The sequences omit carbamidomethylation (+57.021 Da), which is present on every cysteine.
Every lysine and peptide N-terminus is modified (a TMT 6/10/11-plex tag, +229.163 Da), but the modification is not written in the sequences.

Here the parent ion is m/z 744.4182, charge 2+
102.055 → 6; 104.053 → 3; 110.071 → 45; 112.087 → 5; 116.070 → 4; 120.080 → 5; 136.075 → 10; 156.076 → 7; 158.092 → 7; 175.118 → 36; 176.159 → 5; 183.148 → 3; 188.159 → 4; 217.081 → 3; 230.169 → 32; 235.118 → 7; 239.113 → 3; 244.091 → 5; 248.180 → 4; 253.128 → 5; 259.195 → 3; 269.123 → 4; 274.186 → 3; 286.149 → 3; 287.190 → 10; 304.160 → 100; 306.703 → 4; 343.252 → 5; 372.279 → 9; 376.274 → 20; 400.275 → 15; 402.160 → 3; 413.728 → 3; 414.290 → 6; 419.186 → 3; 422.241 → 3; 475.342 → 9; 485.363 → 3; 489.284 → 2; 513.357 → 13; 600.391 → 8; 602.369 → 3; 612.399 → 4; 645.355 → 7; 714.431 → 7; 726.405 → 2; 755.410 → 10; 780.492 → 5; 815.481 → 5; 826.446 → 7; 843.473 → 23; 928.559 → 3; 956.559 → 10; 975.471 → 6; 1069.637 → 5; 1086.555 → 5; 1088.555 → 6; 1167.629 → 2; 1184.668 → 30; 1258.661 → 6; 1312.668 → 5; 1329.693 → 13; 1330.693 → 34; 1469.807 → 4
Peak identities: 175.118 [y1 +R], 304.160 [y2 +E], 419.186 [y3 +D], 645.355 [y5 +LL], 975.471 [y8 +SNE], 1088.555 [y9 +L], 287.190 [b1 +G], 400.275 [b2 +L], 513.357 [b3 +L], 600.391 [b4 +S], 714.431 [b5 +N], 843.473 [b6 +E], 956.559 [b7 +L], 1069.637 [b8 +L], 1184.668 [b9 +D], 158.092 [y1-NH3], 286.149 [y2-H2O], 402.160 [y3-NH3], 826.446 [b6-NH3], 259.195 [a1], 372.279 [a2], 485.363 [a3], 815.481 [a6], 928.559 [a7], 244.091 [int. NE], 102.055 [immonium E], 112.087 [immonium R-NH3], 230.169 [tag ion]
Leading candidate: GLLSNELLDER, 99%
Mass error: +1.6 ppm; Protein match: BTB domain-containing protein (NEMVEDRAFT_v1g238876, A7RK65); Protein positions: 221-231; Precursor neutral mass: 1486.822 Da; Residues whose order the peaks leave open: none

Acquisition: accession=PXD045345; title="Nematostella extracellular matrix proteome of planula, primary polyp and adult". The material is from Nematostella vectensis. The study defines the extracellular matrix proteome (matrisome) of the sea anemone Nematostella vectensis and how it changes across life stages. Decellularized mesoglea from planula larvae (3 dpf), primary polyps (10 dpf) and adults was analysed in biological triplicates by TMT9plex quantitative proteomics with high pH fractionation. Conditions of this sample: material: decellularized mesoglea (extracellular matrix). The peptides come from proteins digested with trypsin. Analysis was carried out on Q Exactive.